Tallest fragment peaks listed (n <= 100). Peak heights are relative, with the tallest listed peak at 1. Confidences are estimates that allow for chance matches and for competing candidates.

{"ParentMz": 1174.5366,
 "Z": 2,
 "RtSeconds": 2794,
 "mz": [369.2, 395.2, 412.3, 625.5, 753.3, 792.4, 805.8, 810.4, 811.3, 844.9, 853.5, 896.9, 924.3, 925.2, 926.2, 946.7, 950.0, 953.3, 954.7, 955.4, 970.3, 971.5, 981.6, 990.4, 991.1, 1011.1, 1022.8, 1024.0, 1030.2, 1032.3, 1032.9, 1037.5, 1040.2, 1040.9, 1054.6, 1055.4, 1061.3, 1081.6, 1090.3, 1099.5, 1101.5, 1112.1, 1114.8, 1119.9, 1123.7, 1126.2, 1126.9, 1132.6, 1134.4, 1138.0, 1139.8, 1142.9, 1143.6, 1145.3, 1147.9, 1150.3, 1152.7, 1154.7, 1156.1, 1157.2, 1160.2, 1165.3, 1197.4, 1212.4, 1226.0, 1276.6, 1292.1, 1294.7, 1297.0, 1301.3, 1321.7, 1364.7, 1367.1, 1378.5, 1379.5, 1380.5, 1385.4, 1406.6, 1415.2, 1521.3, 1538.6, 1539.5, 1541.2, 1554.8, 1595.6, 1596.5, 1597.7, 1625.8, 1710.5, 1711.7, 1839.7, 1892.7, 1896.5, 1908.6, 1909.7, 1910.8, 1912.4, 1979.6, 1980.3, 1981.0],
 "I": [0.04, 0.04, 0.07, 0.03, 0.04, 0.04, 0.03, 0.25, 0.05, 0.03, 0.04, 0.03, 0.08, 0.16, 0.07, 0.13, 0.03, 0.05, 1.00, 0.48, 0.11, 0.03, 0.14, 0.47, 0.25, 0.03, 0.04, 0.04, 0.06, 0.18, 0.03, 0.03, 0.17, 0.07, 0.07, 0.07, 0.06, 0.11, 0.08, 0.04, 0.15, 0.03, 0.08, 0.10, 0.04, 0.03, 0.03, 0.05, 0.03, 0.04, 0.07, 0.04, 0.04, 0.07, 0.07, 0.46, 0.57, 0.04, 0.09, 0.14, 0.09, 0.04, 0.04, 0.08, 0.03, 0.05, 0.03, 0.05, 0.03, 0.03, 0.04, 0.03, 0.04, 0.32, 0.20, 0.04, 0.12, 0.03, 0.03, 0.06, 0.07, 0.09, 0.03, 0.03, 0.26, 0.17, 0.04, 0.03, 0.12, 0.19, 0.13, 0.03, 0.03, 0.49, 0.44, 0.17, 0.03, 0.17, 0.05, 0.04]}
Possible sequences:
1. GLVVAPTN[Deamidated]GC[Carbamidomethyl]PNLEDWDGNYR, confident
Calculated mass: 2347.0539 Da
Mass error: +2.0 ppm
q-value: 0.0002
From protein: Trimethylamine methyltransferase (B2M23_02255, A0AAC9QRJ9)
Protein positions: 89-109
Species: Eubacterium limosum
Stretches of unproven order: G1-V3, P6-T7, G9-C10, P11-L13, D15-D17, G18-R21
Fragment annotation: 954.7 is y16^2, 1908.6 is y16, 990.4 is y17^2, 1909.7 is y16 iso1, 1378.5 is y11, 1595.6 is y13, 810.4 is b9 or y6, 1379.5 is y11 iso1, 1040.2 is y18^2, 1979.6 is y17, 1596.5 is y13 iso1, 925.2 is y7, 981.6 is y17-H2O^2, 1839.7 is b17, 1710.5 is y14, 970.3 is b10, 412.3 is a5, 926.2 is y7 iso1, 1276.6 is b13-H2O, 953.3 is b10-NH3, 1294.7 is b13, 753.3 is b8, 369.2 is b4, 971.5 is b10 iso1, 1406.6 is b14-NH3

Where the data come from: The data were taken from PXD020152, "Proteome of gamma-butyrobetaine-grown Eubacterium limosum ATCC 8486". Material from Eubacterium limosum was analysed. Sample details: strain: ATCC 8486; genome: CP019962.1; material: cells; treatment: gamma-butyrobetaine as growth substrate; dose: 50 mM; medium: defined anaerobic low salt medium. Digestion of the proteins employed trypsin. Data were collected on Orbitrap Fusion. Expect fragment mass errors of up to 0.5 m/z.